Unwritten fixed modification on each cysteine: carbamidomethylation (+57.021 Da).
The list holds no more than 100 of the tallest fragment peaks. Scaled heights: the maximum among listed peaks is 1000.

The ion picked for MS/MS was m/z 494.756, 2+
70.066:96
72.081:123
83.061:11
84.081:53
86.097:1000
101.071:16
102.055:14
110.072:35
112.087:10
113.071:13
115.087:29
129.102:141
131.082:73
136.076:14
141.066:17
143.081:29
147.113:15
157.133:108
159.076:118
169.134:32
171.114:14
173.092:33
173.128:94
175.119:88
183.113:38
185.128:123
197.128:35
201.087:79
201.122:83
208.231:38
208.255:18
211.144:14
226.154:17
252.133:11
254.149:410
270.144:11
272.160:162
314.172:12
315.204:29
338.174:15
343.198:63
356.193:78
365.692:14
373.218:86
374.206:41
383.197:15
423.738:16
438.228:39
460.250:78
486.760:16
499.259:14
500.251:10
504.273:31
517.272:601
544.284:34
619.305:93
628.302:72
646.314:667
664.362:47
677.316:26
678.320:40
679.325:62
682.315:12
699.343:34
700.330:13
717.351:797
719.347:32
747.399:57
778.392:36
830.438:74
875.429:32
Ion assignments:
86.097	imm L/I
717.351	y7
646.314	y6
517.272	y5
254.149	b3-H2O
272.160	b3
185.128	LA internal
159.076	b2
157.133	LA-CO internal
70.066	imm P
173.128	SL-CO internal
175.119	y1
373.218	y3
201.122	SL internal
201.087	AE internal
356.193	y3-NH3
460.250	y4
830.438	y8
131.082	a2
628.302	y6-H2O
343.198	b4
183.113	SL-H2O internal
699.343	y7-H2O
173.092	AE-CO internal
315.204	a4
141.066	b2-H2O
102.055	imm E
499.259	y5-H2O
700.330	y7-NH3
314.172	LAE internal
112.087	imm R-NH3
Proposed sequence: ASLAEGSPTR - very strong, 99%
Formula: C40H69N13O16 | Calculated mass: 987.4985 Da | Bond coverage: 7 of 9 | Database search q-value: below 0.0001 | Protein: Methyltransferase type 12 (RAM_23670, A0A9R0U9W5) | Location: 14-23 | Neutral mass: 987.497 Da

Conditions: Origin (species): Amycolatopsis mediterranei S699. Sample conditions: material: cells. Digestion of the proteins employed trypsin. Spectra from Q Exactive.